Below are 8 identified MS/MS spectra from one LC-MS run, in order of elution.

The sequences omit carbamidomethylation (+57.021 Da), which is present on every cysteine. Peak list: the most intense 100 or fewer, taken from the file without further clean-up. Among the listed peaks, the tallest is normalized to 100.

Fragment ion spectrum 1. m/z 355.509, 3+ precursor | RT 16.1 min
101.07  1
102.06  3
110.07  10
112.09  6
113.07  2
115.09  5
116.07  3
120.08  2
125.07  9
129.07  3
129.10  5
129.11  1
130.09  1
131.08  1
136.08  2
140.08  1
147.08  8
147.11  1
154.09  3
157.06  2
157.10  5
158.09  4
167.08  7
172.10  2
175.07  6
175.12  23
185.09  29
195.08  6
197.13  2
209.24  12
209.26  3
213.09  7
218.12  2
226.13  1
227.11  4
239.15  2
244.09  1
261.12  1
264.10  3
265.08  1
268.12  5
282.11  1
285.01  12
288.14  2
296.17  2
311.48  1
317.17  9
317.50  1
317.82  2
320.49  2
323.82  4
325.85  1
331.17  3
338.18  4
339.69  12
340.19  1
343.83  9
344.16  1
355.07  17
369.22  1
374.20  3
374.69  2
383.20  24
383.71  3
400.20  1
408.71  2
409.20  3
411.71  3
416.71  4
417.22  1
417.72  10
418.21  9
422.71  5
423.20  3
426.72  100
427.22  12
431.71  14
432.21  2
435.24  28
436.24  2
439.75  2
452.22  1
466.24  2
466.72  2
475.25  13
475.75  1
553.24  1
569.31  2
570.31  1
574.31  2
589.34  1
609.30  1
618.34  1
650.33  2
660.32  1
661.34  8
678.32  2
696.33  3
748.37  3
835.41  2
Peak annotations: 175.12 [y1]; 338.18 [y2]; 435.24 [y3]; 218.12 [y3^2]; 296.17 [y4^2]; 339.69 [y5^2]; 383.20 [y6^2]; 426.72 [y7^2]; 475.25 [y8^2]; 317.17 [y8^3]; 213.09 [b2]; 158.09 [y1-NH3]; 417.22 [y3-H2O]; 418.21 [y3-NH3]; 574.31 [y4-NH3]; 661.34 [y5-NH3]; 331.17 [y5-NH3^2]; 748.37 [y6-NH3]; 374.20 [y6-H2O^2]; 374.69 [y6-NH3^2]; 835.41 [y7-NH3]; 417.72 [y7-H2O^2]; 466.24 [y8-H2O^2]; 195.08 [b2-H2O]; 282.11 [b3-H2O]; 185.09 [a2]; 147.08 [internal-SS-CO]; 157.06 [internal-SS-H2O]; 175.07 [internal-SS]; 261.12 [internal-PY]; 112.09 [Imm-R-NH3]; 136.08 [Imm-Y]; 317.50 [y8^3 M+1]; 340.19 [y5^2 M+1]; 383.71 [y6^2 M+1]; 427.22 [y7^2 M+1]; 436.24 [y3 M+1]; 475.75 [y8^2 M+1]
Match: DPSSSRPYR
Posterior probability: 99%
Bond coverage: 8 of 8

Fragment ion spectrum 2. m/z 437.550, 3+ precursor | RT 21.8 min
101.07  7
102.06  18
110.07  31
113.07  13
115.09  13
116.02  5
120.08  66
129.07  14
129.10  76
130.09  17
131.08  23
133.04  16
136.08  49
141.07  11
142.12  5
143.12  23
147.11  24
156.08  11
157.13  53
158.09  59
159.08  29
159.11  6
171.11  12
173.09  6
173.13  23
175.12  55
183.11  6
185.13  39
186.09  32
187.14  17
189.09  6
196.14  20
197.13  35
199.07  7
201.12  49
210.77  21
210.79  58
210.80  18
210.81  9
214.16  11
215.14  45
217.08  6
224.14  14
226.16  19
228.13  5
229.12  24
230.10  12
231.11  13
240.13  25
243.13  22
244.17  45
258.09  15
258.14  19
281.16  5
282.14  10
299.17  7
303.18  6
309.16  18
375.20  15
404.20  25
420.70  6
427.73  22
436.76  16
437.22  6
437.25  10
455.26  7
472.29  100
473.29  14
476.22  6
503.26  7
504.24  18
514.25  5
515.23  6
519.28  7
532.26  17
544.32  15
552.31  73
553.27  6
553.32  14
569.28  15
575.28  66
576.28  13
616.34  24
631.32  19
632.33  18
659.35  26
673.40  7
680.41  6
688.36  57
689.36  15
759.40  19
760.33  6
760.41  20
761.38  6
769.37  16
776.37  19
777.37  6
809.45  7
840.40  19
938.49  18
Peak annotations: 175.12 [y1]; 303.18 [y2]; 569.28 [y4]; 840.40 [y7]; 420.70 [y7^2]; 229.12 [b2]; 158.09 [y1-NH3]; 476.22 [y8-H2O^2]; 201.12 [a2]; 101.07 [Imm-Q]; 102.06 [Imm-E]; 110.07 [Imm-H]
Match: VEIEAAEHEQR
Posterior probability: 90%
Bond coverage: 5 of 10

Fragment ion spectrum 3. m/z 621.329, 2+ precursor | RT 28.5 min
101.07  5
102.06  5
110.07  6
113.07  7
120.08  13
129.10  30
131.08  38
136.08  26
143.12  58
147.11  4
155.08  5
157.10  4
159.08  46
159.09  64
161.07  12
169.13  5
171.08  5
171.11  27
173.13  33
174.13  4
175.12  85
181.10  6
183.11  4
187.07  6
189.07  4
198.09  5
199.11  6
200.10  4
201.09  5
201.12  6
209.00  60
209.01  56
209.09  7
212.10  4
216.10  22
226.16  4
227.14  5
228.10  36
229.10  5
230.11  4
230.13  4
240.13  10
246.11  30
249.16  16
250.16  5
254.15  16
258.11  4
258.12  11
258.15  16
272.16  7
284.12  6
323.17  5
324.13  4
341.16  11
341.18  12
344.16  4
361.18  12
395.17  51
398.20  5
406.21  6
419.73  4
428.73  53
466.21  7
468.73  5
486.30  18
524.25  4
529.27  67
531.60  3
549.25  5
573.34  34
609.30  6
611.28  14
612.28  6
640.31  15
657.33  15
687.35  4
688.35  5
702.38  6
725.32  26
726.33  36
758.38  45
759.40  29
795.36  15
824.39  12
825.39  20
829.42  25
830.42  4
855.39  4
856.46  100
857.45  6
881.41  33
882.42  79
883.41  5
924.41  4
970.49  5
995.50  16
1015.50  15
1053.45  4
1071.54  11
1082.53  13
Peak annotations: 175.12 [y1]; 486.30 [y4]; 573.34 [y5]; 702.38 [y6]; 759.40 [y7]; 856.46 [y8]; 428.73 [y8^2]; 970.49 [y9]; 1071.54 [y10]; 171.11 [b2]; 272.16 [b3]; 419.73 [y8-H2O^2]; 254.15 [b3-H2O]; 143.12 [a2]; 284.12 [internal-PGE]; 102.06 [Imm-E]; 857.45 [y8 M+1]
Match: GITNPGESPTLR
Posterior probability: 99%
Bond coverage: 8 of 11
Apparently also in the isolation window: EPWATQPAADR (2+), giving 361.18 [y3]; 529.27 [y5]; 657.33 [y6]; 758.38 [y7]; 829.42 [y8]; 881.41 [b8]; 1015.50 [y9]

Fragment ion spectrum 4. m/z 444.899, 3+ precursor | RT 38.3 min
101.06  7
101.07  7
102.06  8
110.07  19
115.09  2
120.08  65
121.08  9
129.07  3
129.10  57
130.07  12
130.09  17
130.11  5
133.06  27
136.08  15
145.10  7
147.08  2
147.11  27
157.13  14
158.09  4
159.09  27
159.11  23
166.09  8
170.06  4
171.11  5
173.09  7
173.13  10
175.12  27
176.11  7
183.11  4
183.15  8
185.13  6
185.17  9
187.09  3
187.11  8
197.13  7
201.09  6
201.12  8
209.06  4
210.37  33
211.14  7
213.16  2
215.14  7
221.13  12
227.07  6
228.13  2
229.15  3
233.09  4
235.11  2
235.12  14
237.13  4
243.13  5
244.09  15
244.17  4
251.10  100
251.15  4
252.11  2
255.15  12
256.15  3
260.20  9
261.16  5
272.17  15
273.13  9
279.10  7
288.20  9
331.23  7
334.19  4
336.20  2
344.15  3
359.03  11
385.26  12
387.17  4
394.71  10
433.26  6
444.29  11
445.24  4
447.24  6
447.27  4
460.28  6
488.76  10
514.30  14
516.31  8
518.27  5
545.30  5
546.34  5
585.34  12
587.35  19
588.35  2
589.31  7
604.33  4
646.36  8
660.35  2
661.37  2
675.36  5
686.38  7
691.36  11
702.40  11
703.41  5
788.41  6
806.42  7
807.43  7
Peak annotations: 147.11 [y1]; 260.20 [y2]; 331.23 [y3]; 460.28 [y4]; 646.36 [y5]; 488.76 [y8^2]; 545.30 [y9^2]; 244.09 [b2]; 129.10 [y1-H2O]; 130.09 [y1-NH3]; 227.07 [b2-NH3]; 101.07 [Imm-Q]; 102.06 [Imm-E]; 159.09 [Imm-W]; 130.11 [y1-H2O M+1]
Match: DQLSDKWEALK
Posterior probability: 90%
Bond coverage: 7 of 10

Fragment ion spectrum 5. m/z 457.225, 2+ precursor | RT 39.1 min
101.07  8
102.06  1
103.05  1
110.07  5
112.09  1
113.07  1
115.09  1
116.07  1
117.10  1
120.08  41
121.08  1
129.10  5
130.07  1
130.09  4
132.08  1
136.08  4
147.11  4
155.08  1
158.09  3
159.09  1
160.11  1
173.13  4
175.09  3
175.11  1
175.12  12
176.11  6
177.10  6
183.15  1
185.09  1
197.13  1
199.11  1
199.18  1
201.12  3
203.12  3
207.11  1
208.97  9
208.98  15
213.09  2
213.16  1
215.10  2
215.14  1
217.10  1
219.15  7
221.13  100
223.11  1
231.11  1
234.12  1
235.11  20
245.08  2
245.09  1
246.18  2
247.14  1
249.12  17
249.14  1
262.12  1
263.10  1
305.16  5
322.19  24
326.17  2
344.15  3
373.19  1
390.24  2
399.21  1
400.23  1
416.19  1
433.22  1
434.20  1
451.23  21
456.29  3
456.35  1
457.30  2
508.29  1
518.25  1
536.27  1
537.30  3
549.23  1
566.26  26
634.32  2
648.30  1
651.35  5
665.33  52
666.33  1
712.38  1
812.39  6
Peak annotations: 175.12 [y1]; 322.19 [y2]; 451.23 [y3]; 566.26 [y4]; 665.33 [y5]; 812.39 [y6]; 249.12 [b2]; 158.09 [y1-NH3]; 305.16 [y2-NH3]; 433.22 [y3-H2O]; 434.20 [y3-NH3]; 549.23 [y4-NH3]; 648.30 [y5-NH3]; 231.11 [b2-H2O]; 221.13 [a2]; 215.10 [internal-VD]; 219.15 [internal-FV-CO]; 245.08 [internal-DE]; 247.14 [internal-FV]; 344.15 [internal-VDE]; 102.06 [Imm-E]; 112.09 [Imm-R-NH3]; 120.08 [Imm-F]; 121.08 [Imm-F M+1]; 666.33 [y5 M+1]
Match: TFVDEFR
Posterior probability: 99%
Bond coverage: 6 of 6

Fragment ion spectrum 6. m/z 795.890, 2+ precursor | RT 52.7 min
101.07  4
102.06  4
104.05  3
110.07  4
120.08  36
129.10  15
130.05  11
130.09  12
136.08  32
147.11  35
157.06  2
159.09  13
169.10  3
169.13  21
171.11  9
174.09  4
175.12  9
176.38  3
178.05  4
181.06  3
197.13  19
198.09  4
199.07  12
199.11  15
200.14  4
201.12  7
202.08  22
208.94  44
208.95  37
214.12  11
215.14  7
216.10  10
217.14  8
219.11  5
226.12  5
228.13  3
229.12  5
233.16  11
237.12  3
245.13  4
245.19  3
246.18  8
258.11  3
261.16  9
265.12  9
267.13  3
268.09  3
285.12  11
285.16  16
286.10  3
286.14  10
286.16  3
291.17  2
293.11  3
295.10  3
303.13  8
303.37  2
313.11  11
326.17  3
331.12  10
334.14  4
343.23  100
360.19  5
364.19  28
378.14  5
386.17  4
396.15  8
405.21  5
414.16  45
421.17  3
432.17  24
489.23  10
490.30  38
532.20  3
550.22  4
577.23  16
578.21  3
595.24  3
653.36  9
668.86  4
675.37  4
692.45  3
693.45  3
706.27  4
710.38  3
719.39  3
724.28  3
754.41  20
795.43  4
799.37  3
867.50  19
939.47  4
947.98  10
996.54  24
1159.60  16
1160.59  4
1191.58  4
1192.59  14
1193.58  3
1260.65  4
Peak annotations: 147.11 [y1]; 246.18 [y2]; 343.23 [y3]; 490.30 [y4]; 653.36 [y5]; 754.41 [y6]; 867.50 [y7]; 996.54 [y8]; 1159.60 [y9]; 1260.65 [y10]; 130.05 [b1]; 331.12 [b3]; 432.17 [b4]; 595.24 [b5]; 724.28 [b6]; 129.10 [y1-H2O]; 130.09 [y1-NH3]; 199.07 [b2-H2O]; 313.11 [b3-H2O]; 414.16 [b4-H2O]; 577.23 [b5-H2O]; 578.21 [b5-NH3]; 706.27 [b6-H2O]; 102.06 [a1]; 303.13 [a3]; 169.13 [internal-PV-CO]; 174.09 [internal-SN-CO]; 197.13 [internal-PV]; 198.09 [internal-NT-H2O]; 202.08 [internal-SN]; 215.14 [internal-LT]; 216.10 [internal-NT]; 237.12 [internal-TY-CO]; 245.13 [internal-FP]; 265.12 [internal-TY]; 293.11 [internal-YE]; 120.08 [Imm-F]; 136.08 [Imm-Y]
Match: [+42.0106]-SSNTYELTYFPVK
Posterior probability: 99%
Bond coverage: 11 of 12

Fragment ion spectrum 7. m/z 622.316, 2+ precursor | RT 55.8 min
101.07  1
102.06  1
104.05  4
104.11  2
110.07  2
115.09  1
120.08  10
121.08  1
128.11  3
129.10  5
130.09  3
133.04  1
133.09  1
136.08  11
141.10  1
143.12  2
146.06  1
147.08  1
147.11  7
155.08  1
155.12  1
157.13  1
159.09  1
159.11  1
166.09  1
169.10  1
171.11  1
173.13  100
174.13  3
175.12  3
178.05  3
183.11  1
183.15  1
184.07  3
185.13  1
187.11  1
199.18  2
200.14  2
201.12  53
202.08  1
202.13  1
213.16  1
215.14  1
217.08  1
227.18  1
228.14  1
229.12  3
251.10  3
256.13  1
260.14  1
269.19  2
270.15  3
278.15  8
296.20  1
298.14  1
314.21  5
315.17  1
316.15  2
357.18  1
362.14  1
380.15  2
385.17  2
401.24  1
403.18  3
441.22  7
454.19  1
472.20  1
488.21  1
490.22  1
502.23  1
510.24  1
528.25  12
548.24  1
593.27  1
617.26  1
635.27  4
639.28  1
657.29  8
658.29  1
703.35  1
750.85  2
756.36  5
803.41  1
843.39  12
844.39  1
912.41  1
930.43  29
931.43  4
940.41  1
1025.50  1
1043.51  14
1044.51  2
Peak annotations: 147.11 [y1]; 278.15 [y2]; 441.22 [y3]; 528.25 [y4]; 657.29 [y5]; 756.36 [y6]; 843.39 [y7]; 930.43 [y8]; 1043.51 [y9]; 201.12 [b2]; 314.21 [b3]; 401.24 [b4]; 803.41 [b8]; 129.10 [y1-H2O]; 130.09 [y1-NH3]; 260.14 [y2-H2O]; 510.24 [y4-H2O]; 639.28 [y5-H2O]; 912.41 [y8-H2O]; 1025.50 [y9-H2O]; 183.11 [b2-H2O]; 296.20 [b3-H2O]; 173.13 [a2]; 159.11 [internal-SV-CO]; 169.10 [internal-SV-H2O]; 187.11 [internal-SV]; 199.18 [internal-LL-CO]; 217.08 [internal-ES]; 227.18 [internal-LL]; 229.12 [internal-VE]; 251.10 [internal-SY]; 298.14 [internal-SVE-H2O]; 316.15 [internal-SVE]; 362.14 [internal-ESY-H2O]; 380.15 [internal-ESY]; 403.18 [internal-SSVE]; 102.06 [Imm-E]; 104.05 [Imm-M]; 136.08 [Imm-Y]; 174.13 [a2 M+1]; 202.13 [b2 M+1]; 658.29 [y5 M+1]; 844.39 [y7 M+1]; 931.43 [y8 M+1]; 1044.51 [y9 M+1]
Match: SLLSSVESYMK
Posterior probability: 99%
Bond coverage: 9 of 10

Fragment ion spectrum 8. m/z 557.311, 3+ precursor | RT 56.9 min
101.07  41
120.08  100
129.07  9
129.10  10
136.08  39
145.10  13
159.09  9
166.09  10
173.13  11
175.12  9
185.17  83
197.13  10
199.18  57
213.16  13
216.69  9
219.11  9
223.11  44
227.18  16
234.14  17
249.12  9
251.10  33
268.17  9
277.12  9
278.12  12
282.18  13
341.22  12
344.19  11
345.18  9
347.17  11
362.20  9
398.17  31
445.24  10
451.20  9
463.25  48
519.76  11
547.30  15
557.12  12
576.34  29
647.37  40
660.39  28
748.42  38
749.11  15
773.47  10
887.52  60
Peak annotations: 234.14 [y2]; 362.20 [y3]; 576.34 [y5]; 647.37 [y6]; 748.42 [y7]; 213.16 [b2]; 463.25 [b4]; 129.10 [y1-H2O]; 344.19 [y3-H2O]; 345.18 [y3-NH3]; 282.18 [b3-H2O]; 445.24 [b4-H2O]; 185.17 [a2]; 219.11 [internal-FA]; 223.11 [internal-SY-CO]; 251.10 [internal-SY]; 347.17 [internal-FAQ]; 398.17 [internal-SYF]; 101.07 [Imm-Q]; 120.08 [Imm-F]; 136.08 [Imm-Y]
Match: VISYFAQLTALTQSK
Posterior probability: 99%
Bond coverage: 7 of 14

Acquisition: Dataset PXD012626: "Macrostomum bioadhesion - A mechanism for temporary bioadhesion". Source species: Macrostomum lignano. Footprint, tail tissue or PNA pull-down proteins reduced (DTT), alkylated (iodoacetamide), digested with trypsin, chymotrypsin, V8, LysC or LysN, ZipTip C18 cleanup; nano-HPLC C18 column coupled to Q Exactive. The sample: strain: DV1; material: tail tissue; extract: deglycosylated. Proteins were cut into peptides with trypsin. Fragmentation by HCD; spectra measured on Q Exactive.